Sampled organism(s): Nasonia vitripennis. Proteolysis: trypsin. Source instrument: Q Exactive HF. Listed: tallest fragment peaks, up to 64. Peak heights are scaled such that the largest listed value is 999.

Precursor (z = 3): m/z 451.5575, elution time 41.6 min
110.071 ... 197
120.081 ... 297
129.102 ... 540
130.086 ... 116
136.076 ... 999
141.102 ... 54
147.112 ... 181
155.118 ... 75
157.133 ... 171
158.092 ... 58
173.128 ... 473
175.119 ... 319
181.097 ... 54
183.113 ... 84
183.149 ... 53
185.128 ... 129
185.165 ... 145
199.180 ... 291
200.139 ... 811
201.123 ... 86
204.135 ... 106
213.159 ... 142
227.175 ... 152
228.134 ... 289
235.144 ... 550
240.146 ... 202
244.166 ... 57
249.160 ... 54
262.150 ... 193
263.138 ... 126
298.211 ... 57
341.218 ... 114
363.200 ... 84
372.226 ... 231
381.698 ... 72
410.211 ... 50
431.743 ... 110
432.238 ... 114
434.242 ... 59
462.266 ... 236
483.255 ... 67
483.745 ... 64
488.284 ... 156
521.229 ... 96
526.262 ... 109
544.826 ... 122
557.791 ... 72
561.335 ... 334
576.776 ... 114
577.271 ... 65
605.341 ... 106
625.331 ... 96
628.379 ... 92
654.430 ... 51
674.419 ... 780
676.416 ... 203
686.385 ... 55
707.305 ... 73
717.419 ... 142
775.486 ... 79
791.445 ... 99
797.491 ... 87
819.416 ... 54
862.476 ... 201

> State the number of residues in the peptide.
Residue count: 12.

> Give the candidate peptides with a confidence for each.
SLGEFGHVTSYR, near certain, 99%

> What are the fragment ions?
ion	m/z
imm(Y)	136.076
a2	173.128
y1	175.119
imm(F)	120.081
imm(H)	110.071
y10++	576.776
y4	526.262
y5	625.331
b2	201.123
b2-H2O	183.113
y6++	381.698
y8++	483.745
y1-NH3	158.092
y7	819.416
y7++	410.211
Likely co-fragmented peptide: YVLLAYKQPAGK, charge 3, m/z 450.93; its peaks: y1 147.112, y2 204.135, b2 263.138, y4 372.226, y6 628.379, y7 791.445, y8 862.476